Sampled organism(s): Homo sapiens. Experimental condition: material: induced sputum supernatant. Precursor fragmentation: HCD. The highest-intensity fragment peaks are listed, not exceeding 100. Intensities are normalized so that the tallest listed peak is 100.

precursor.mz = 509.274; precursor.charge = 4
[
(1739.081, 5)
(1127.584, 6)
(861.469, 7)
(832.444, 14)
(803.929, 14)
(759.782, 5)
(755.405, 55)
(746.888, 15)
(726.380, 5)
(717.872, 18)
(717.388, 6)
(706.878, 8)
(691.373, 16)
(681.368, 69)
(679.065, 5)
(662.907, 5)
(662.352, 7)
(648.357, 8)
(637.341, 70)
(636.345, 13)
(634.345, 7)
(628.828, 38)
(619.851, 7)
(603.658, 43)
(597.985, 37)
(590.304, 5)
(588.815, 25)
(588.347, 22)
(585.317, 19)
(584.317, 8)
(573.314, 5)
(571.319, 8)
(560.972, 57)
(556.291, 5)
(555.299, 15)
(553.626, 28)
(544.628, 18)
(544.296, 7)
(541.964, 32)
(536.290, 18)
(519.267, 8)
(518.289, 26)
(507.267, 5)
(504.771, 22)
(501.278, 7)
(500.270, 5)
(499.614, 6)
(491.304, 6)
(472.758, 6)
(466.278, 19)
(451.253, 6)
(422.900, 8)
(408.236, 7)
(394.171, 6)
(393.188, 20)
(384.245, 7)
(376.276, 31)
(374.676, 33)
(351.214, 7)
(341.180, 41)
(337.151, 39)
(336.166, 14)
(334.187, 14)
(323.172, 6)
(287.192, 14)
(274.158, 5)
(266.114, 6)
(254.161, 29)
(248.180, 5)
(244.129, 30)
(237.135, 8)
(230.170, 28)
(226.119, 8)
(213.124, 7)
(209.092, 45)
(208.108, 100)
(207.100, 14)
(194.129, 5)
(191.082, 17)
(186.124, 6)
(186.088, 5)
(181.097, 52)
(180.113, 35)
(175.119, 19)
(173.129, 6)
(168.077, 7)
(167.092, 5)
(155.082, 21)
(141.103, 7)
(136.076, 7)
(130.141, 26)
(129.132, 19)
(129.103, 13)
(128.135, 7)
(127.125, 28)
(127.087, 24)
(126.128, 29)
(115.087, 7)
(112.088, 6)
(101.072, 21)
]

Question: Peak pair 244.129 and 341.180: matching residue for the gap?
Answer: Spacing 97.051 -> proline (P), residue mass 97.053.

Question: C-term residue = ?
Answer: The residue is glutamine (Q).

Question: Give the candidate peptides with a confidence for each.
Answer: QPQGPPRPPQGGRPSRPPQ (99%)

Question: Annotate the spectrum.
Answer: b2-18 at 208.108, y12^2 at 637.341, y6 at 681.368, y16^3 at 560.972, y14-17^2 at 755.405, b2-17 at 209.092, y17^3 at 603.658, y3 at 341.180, b3-17 at 337.151, y12-17^2 at 628.828, y15^3 at 541.964, y2 at 244.129, internal-PR at 254.161, y11^2 at 588.815, internal-GP-28 at 127.087, p-18^4 at 504.771, a1 at 101.072, internal-GP at 155.082, b4-18 at 393.188, b3-18 at 336.166, y15-17^2 at 803.929, y16-17^2 at 832.444, y5 at 584.317, b2 at 226.119, y13-17^2 at 706.878, internal-PPR at 351.214, internal-GPPR at 408.236, y3-18 at 323.172, b4-17 at 394.171, imm R-17 at 112.088, b12-18^2 at 590.304, internal-QG at 186.088

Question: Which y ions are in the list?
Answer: y2, y3, y5, y6, y11, y12, y15, y16 and y17.